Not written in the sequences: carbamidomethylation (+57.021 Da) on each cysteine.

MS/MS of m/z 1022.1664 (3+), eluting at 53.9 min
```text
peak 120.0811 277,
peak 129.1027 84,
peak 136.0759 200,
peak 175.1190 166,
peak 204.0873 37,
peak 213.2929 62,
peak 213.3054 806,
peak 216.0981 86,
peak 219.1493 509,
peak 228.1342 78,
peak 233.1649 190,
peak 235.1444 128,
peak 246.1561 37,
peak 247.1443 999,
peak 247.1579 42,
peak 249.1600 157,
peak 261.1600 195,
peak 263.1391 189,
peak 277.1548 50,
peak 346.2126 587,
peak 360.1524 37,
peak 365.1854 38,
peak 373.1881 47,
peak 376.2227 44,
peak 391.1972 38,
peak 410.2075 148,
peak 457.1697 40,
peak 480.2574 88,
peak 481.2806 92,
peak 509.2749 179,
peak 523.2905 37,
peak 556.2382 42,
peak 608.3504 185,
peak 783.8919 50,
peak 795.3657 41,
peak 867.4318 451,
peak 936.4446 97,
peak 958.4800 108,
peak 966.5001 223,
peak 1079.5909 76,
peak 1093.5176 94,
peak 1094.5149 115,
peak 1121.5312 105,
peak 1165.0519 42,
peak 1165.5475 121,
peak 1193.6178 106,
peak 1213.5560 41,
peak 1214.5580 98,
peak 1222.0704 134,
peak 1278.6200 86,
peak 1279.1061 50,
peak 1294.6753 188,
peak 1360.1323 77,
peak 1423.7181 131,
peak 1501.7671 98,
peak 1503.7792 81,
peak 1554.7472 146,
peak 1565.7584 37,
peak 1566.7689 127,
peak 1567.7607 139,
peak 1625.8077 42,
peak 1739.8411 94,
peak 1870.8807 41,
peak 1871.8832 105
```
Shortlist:
  VFVYINSGSGAVMNAMETNLVGSDKYAAR (0.99)
Modifications: none
Monoisotopic mass: 3063.4794 Da
Bonds covered: 20 of 28
Protein: Integrin alpha-4 (ITGA4, P13612)
Position in protein: 339-367
Residues the ladder does not order: V1-F2, G8-V12, G22-D24, Y26-A27
Assignments: b2 247.1443, b3 346.2126, a2 219.1493, y8 867.4318, imm F 120.0811, y9 966.5001, imm Y 136.0759, internal-VY 263.1391, y12 1294.6753, y5 608.3504, b4 509.2749, y1 175.1190, internal-YI-CO 249.1600, internal-FVY 410.2075, y14 1554.7472, y24++ 1222.0704, y13 1423.7181, internal-VY-CO 235.1444, y11 1193.6178, y22++ 1121.5312, b18 1871.8832, y16 1739.8411, a4 481.2806, y4 480.2574, y25++ 1278.6200, internal-TN 216.0981, internal-IN 228.1342, y26++ 1360.1323, y10 1079.5909, internal-YI 277.1548, internal-VYI 376.2227, y23++ 1165.0519, y15 1625.8077, y17 1870.8807, y24-NH3++ 1213.5560, internal-YIN 391.1972, y2 246.1561, internal-FVYI 523.2905

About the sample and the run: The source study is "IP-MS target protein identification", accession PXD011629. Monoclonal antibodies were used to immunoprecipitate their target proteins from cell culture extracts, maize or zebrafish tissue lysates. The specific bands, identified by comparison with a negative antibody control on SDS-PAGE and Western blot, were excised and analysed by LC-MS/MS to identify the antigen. Sample details: material: SDS-PAGE gel band of immunoprecipitate; treatment: immunoprecipitation with monoclonal antibody; extract: antibody pull-down, in-gel digest. Proteins were cut into peptides with trypsin. Peptides were fragmented with HCD.